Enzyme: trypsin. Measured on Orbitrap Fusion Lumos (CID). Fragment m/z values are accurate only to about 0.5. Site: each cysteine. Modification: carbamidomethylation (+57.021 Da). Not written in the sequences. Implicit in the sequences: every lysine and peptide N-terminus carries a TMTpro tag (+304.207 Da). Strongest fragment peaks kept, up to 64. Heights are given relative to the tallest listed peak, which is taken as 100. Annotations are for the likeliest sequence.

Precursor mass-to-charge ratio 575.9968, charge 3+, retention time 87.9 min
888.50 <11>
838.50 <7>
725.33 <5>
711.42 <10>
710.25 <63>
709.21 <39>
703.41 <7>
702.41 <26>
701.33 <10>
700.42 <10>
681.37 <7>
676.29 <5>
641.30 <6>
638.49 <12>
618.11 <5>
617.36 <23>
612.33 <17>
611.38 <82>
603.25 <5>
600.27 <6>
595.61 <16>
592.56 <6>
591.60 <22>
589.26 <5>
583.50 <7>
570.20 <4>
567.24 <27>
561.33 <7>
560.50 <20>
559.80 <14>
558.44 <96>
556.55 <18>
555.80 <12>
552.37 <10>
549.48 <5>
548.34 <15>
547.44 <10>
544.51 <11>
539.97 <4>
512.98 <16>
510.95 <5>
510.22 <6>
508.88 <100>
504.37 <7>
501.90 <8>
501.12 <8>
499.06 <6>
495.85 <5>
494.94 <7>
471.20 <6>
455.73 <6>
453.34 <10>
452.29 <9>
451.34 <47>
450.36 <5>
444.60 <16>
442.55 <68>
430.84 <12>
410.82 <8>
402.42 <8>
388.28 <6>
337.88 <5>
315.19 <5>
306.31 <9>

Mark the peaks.
306.31 y2²⁺, 451.34 y1, 452.29 y1 M+1, 508.88 b5²⁺, 512.98 y5²⁺, 558.44 b6²⁺, 589.26 b2, 611.38 y2, 612.33 y2 M+1, 638.49 b7²⁺, 702.41 b3, 703.41 b3 M+1, 710.25 y3, 711.42 y3 M+1, 838.50 y4, 888.50 b4

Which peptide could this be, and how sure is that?
HFLWQVCK (very strong)